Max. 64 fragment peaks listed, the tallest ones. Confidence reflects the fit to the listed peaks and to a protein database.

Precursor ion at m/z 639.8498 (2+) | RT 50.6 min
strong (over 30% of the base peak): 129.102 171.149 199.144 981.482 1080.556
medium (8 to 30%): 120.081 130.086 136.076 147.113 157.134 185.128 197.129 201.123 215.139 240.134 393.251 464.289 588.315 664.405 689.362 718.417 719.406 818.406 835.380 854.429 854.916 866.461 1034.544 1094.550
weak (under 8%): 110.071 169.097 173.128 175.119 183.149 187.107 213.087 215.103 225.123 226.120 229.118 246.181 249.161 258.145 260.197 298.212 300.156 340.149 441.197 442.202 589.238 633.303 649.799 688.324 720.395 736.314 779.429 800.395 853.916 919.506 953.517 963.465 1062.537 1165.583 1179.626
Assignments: a2 at 171.15 | y10 at 1080.56 | y9 at 981.48 | b2 at 199.14 | y1-H2O at 129.10 | y8 at 866.46 | int(LA) at 185.13 | int(SL) at 201.12 | y1 at 147.11 | imm. F at 120.08 | int(LA-CO) at 157.13 | y3 at 393.25 | y1-NH3 at 130.09 | y4 at 464.29 | y6 at 664.41 | y11 at 1179.63 | y7 at 779.43 | int(VD) at 215.10 | b3 at 298.21 | y10-H2O at 1062.54 | int(SL-CO) at 173.13 | y2 at 246.18 | int(VD-CO) at 187.11
Top hit: VVVDSDSLAFVK 99%
PTMs: none | Formula: C58H95N13O19 | Monoisotopic mass: 1277.6867 Da | Precursor mass error: -1.3 ppm | Bonds covered: 10 of 11 | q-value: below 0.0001

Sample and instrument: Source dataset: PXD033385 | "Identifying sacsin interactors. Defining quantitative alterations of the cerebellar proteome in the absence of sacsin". The study's record names Homo sapiens and Mus musculus. Sample details: strain: C57BL/6; material: cerebellum; genotype: Sacs knockout; extract: whole tissue lysate (8 M urea); method: Orbitrap Exploris 480. The peptides result from digestion with trypsin. Ion dissociation was performed by HCD.